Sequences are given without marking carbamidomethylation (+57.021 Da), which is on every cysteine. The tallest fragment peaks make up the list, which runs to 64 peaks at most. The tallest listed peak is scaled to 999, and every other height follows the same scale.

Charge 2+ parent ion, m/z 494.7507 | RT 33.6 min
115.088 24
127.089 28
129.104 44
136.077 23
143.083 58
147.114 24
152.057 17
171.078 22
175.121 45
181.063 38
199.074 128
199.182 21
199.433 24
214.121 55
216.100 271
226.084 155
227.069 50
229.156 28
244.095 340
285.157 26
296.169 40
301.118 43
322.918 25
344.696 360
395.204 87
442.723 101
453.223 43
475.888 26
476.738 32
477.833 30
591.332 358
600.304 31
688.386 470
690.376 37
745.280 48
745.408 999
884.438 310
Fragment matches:
  136.077 Imm-Y
  175.121 y1+
  216.100 a2+
  226.084 b2-H2O+
  227.069 b2-NH3+
  244.095 b2+
  296.169 y5++
  301.118 b3+
  344.696 y6++
  395.204 y3+
  591.332 y5+
  688.386 y6+
  745.408 y7+
Assignment: NEGPPVGYR
Assignment confidence: secure
Mods: none; Molecular formula: C43H65N13O14; Theoretical neutral mass: 987.4774 Da; Mass error: +9.6 ppm; Share of listed intensity explained: 73%; Cleavages seen: 5 of 8; From protein: Postacrosomal sheath WW domain-binding protein (WBP2NL, Q6ICG8); Taxon: Homo sapiens; Neutral mass: 987.487 Da

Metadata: The analysed material came from Homo sapiens. MS/MS fragmentation: HCD.